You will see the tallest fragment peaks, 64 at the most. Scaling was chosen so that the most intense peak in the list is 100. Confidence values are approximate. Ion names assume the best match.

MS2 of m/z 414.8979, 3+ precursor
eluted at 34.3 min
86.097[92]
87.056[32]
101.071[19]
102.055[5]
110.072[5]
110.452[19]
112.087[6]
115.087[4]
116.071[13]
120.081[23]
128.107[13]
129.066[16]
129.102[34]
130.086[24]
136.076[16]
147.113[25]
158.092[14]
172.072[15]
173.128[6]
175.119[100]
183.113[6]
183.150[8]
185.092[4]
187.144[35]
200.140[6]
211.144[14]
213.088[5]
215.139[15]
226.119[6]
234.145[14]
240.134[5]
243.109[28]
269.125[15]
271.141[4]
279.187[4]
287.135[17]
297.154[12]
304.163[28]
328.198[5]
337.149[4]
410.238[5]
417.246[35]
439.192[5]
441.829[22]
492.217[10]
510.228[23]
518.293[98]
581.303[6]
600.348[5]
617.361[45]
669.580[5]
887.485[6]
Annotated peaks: 175.119 [y1]; 304.163 [y2]; 417.246 [y3]; 518.293 [y4]; 617.361 [y5]; 129.066 [b2]; 243.109 [b3]; 158.092 [y1-NH3]; 287.135 [y2-NH3]; 510.228 [b7-NH3]; 101.071 [a2]; 172.072 [internal-GN]; 187.144 [internal-TI-CO]; 215.139 [internal-TI]; 271.141 [internal-GGGV]; 86.097 [imm. L/I]; 87.056 [imm. N]; 102.055 [imm. E]; 112.087 [imm. R-NH3]
Potential peptides:
1) AGNLGGGVVTIER (0.99)
Formula: C52H91N17O18; Monoisotopic mass: 1241.6728 Da; Error: -0.7 ppm; Source protein: Large ribosomal subunit protein eL22 (RPL22, P35268); Protein's organism: Homo sapiens; Observed mass: 1241.672 Da

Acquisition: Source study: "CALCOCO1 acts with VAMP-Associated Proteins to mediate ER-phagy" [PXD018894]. The sample was obtained from Homo sapiens. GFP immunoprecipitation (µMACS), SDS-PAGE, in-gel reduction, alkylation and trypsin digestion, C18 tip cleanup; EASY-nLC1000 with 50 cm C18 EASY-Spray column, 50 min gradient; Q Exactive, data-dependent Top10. Sample conditions: strain: Flp-In T-REx HEK293; material: cell lysate; genotype: stable expression of EGFP-CALCOCO1; treatment: bait: EGFP-CALCOCO1; extract: GFP immunoprecipitate. Proteolysis: trypsin. Fragment spectra were generated by HCD and measured on Q Exactive.